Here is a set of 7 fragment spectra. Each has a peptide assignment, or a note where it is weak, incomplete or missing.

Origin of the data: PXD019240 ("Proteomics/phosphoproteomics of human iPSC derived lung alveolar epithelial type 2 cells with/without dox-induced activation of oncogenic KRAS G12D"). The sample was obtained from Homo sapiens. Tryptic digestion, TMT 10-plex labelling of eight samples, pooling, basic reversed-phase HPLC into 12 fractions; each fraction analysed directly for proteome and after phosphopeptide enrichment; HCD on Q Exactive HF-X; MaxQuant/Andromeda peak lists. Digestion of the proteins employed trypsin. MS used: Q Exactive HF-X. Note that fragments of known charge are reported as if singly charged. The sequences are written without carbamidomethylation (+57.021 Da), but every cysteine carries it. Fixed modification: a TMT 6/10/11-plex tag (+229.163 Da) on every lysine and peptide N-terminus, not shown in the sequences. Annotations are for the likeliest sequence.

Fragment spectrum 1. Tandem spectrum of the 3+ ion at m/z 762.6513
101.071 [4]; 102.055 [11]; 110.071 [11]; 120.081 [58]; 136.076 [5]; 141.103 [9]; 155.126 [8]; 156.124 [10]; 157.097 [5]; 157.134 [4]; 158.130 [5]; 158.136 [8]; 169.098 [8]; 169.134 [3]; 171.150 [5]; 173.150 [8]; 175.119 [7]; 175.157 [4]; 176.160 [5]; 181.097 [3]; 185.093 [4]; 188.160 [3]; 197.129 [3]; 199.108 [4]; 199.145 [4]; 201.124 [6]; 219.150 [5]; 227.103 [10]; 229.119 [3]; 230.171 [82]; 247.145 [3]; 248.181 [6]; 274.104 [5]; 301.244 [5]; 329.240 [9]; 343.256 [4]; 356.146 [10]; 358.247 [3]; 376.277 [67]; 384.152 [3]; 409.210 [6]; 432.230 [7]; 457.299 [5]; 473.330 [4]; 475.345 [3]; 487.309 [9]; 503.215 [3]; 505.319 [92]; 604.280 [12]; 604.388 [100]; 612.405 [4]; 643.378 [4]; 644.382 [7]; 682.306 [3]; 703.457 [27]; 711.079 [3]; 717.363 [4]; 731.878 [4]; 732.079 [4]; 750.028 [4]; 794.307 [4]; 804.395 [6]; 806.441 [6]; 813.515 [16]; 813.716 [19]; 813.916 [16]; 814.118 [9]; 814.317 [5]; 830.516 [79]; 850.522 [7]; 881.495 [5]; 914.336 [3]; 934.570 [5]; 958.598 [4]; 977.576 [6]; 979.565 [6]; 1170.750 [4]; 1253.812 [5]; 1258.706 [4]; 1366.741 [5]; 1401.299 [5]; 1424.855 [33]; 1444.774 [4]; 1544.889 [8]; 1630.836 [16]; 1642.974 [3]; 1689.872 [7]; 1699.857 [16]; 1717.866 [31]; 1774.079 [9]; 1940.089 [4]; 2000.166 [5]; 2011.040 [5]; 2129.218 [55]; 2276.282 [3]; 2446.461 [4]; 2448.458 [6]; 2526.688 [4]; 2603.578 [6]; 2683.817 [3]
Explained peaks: -
First choice: none found

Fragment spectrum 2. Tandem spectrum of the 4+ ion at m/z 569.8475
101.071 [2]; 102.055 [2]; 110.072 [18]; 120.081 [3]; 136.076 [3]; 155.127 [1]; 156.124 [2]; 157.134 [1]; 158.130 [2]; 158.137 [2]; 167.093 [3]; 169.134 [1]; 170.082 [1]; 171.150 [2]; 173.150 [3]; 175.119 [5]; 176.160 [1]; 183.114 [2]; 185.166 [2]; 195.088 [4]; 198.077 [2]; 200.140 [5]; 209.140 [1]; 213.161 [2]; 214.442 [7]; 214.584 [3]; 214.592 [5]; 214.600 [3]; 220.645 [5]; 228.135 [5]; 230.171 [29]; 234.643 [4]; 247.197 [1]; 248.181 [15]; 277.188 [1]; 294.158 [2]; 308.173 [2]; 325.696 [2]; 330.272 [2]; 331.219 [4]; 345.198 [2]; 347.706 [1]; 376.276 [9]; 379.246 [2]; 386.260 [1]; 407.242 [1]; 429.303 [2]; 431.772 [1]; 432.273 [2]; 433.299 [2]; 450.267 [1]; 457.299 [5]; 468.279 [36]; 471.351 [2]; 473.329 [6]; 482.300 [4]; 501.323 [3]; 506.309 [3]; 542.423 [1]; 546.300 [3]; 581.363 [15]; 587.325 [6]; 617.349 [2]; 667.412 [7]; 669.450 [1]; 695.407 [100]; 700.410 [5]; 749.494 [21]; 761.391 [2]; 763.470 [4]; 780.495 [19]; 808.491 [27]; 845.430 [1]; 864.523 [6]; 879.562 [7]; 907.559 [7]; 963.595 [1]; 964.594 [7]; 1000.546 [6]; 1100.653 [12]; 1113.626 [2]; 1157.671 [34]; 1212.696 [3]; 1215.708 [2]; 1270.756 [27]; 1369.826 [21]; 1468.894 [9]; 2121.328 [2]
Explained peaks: -
First choice: no peptide assigned

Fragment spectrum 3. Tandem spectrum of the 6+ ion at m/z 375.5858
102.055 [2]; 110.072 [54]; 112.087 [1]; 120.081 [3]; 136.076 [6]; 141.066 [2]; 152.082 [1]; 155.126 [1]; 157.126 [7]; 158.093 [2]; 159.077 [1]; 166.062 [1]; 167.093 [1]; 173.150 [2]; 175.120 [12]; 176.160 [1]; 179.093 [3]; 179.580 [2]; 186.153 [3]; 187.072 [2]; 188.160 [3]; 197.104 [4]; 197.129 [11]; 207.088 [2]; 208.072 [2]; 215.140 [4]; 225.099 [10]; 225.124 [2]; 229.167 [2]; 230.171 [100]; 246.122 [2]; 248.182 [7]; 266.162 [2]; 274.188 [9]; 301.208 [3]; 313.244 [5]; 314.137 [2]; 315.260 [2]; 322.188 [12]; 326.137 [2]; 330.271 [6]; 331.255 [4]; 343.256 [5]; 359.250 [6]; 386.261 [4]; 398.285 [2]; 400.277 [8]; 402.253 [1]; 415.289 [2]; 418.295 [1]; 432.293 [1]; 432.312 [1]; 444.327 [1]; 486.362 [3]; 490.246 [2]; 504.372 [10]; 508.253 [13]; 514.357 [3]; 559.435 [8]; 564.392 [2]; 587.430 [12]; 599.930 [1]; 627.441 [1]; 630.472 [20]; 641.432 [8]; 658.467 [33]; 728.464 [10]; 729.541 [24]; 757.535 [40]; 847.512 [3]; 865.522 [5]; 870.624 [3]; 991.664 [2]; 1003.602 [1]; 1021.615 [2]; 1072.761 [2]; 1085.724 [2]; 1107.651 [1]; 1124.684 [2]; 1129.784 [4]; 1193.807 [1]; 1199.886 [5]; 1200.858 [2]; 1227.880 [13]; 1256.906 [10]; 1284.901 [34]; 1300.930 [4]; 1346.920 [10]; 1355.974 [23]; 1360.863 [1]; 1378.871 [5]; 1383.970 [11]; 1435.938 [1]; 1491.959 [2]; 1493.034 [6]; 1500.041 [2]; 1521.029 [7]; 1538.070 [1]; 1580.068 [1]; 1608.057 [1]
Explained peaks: -
First choice: no reliable match

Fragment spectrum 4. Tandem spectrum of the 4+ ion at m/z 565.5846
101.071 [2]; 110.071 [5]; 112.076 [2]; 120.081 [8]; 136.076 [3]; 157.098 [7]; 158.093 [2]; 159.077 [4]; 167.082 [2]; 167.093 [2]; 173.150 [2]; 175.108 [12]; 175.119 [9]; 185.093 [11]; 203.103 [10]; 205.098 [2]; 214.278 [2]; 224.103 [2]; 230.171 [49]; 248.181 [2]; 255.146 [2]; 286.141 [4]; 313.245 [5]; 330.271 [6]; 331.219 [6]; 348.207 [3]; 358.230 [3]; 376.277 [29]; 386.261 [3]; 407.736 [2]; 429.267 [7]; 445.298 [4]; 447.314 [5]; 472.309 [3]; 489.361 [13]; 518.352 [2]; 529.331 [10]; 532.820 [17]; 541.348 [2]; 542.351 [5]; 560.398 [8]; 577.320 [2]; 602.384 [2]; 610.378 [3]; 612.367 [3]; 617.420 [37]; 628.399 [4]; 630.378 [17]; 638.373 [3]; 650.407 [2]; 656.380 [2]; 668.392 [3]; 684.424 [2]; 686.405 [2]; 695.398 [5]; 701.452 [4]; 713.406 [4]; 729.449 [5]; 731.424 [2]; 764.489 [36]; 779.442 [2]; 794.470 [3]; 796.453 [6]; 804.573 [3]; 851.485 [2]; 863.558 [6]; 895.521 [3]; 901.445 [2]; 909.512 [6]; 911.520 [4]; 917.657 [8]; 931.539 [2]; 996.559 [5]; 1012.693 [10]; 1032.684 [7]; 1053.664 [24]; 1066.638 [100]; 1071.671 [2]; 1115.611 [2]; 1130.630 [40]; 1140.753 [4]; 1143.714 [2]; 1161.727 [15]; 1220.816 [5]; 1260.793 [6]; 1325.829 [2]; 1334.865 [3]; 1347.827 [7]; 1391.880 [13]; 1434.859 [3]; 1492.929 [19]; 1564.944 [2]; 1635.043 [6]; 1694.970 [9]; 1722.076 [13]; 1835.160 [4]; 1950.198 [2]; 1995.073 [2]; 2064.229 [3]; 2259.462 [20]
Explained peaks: -
First choice: not identified

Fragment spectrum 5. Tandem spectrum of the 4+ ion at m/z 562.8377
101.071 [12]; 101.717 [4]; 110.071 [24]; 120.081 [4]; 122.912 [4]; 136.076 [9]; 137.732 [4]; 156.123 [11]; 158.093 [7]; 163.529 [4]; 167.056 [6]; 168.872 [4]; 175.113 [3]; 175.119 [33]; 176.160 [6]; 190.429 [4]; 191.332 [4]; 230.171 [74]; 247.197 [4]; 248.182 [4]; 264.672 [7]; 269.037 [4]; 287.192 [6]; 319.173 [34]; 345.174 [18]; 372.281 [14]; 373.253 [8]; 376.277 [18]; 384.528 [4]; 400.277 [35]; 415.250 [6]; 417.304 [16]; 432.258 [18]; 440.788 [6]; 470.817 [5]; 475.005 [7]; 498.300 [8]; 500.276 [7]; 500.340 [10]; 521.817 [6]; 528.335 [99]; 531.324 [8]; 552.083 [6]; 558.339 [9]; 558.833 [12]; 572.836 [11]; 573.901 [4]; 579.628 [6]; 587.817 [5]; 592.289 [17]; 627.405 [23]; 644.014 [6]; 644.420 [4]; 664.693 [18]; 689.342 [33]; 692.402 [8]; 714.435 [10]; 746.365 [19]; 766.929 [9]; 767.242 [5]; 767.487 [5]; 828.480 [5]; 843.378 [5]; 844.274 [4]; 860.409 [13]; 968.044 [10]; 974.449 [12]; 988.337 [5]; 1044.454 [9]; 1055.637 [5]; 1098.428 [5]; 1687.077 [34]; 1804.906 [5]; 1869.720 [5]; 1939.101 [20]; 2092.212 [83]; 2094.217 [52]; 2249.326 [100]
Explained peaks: -
First choice: unidentified

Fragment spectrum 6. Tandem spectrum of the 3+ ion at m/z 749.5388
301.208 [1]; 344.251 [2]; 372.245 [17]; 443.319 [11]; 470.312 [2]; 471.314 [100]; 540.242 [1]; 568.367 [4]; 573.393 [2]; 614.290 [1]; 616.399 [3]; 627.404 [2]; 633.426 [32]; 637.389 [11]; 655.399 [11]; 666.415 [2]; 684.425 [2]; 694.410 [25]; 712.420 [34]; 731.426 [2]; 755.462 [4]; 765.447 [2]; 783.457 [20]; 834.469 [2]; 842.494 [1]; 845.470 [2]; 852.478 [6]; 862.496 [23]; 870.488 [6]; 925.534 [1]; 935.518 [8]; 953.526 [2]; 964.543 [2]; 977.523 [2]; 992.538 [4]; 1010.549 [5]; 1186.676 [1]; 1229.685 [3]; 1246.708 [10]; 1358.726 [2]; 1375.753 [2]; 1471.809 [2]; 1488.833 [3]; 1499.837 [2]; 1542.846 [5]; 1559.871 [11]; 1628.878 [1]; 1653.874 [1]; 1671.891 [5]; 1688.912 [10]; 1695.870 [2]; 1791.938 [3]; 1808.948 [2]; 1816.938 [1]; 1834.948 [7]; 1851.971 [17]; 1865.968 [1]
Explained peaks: -
First choice: no confident match

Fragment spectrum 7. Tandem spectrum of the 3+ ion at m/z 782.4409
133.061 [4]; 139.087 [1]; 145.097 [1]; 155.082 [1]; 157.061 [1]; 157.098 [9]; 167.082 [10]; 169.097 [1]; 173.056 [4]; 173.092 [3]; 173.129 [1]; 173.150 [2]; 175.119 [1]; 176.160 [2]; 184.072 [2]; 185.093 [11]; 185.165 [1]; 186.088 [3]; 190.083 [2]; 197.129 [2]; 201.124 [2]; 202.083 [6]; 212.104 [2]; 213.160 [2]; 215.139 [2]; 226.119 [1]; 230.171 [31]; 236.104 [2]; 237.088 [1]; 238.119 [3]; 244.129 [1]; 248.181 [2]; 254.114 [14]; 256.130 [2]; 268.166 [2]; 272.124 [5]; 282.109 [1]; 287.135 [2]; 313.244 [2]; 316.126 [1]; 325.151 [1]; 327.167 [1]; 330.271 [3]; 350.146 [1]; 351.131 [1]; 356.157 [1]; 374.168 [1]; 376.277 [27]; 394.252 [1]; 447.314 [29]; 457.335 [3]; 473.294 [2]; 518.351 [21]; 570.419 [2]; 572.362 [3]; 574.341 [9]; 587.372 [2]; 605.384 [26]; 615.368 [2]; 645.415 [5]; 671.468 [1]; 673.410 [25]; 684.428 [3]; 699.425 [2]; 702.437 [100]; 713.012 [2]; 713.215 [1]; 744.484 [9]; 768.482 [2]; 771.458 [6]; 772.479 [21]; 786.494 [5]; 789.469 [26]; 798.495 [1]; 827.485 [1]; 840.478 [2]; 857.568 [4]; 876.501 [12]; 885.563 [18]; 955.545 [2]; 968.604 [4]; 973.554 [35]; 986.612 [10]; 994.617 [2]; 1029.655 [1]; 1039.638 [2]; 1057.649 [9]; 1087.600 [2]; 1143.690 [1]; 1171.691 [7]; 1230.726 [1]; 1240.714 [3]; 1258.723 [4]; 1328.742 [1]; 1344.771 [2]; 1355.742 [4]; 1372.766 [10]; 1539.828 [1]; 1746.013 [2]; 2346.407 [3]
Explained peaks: -
First choice: no peptide assigned